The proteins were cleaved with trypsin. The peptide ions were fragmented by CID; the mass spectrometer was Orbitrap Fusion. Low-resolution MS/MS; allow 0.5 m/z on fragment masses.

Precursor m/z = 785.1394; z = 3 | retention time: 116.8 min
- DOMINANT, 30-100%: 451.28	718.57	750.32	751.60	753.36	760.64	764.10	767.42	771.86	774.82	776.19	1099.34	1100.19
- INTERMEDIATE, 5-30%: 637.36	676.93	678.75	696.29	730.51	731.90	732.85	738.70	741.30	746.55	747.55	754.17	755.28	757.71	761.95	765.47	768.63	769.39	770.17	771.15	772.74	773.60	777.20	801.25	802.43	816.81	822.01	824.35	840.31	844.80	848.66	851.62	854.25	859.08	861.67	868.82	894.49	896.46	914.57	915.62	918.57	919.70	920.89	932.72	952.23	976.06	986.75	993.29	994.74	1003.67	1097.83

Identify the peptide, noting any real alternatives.
(+304.21)-VLDK(+304.21)NQEPALWK(+304.21)
ID confidence: 95%

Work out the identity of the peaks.
mz,ion
451.28,y1
637.36,y2
750.32,y3
918.57,y5
861.67,y9++
718.57,b7++
767.42,b8++
802.43,b9++
859.08,b10++
952.23,b11++
919.70,y5 isotope

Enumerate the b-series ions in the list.
b7, b8, b9, b10 and b11.

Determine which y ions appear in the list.
y1, y2, y3, y5 and y9.